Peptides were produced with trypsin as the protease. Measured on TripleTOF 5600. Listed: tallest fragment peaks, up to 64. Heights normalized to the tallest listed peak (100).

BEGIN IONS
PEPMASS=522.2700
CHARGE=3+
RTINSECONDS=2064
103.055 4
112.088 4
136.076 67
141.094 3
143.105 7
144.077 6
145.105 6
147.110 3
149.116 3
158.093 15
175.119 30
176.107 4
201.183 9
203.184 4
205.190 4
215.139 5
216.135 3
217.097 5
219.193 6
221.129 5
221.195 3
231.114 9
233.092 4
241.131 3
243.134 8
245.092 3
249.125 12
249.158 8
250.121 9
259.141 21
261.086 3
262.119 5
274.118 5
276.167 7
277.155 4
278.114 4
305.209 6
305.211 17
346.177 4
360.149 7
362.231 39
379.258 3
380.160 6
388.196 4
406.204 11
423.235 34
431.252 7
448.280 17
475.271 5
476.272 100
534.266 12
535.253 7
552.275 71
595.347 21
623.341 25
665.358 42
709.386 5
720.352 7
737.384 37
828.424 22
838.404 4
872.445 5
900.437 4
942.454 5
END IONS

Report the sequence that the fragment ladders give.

A precursor at m/z 522.2700 with charge 3+ means a neutral mass of 1563.788 Da.

y ladder (C-terminus first), start = water + proton (19.018):
y1 175.119: +156.101 = R
y2 276.167: +101.048 = T
y3 423.235: +147.068 = F
y4 552.275: +129.040 = E
y5 665.358: +113.083 = L/I
y6 828.424: +163.066 = Y
y7 942.454: +114.030 = N
MH+ - last y ion: 622.34 = an open gap

For the b series, read from the N-terminus and start from a proton (1.007):
b1 362.231: +361.224 = G with the terminal +304.21
b2 476.272: +114.041 = N
b3 623.341: +147.069 = F
b4 737.384: +114.043 = N
b5 900.437: +163.053 = Y

So the match is (itraq8)-GNFNYIEFTR, and its mass works out to 1563.799 Da. The mass differences alone cannot distinguish L from I.

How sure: 99%
Identified fragments:
  175.12 y1+
  276.17 y2+
  423.24 y3+
  552.28 y4+
  665.36 y5+
  828.42 y6+
  942.45 y7+
  362.23 b1+
  476.27 b2+
  623.34 b3+
  737.38 b4+
  900.44 b5+
  158.09 y1-NH3+
  259.14 y2-NH3+
  406.20 y3-NH3+
  534.27 y4-H2O+
  535.25 y4-NH3+
  720.35 b4-NH3+
  448.28 a2+
  595.35 a3+
  709.39 a4+
  215.14 internal IE-CO
  243.13 internal IE
  249.16 internal YI-CO
  262.12 internal NF
  277.16 internal YI
  278.11 internal NY
  112.09 imm R-NH3
  136.08 imm Y
  305.21 intact tag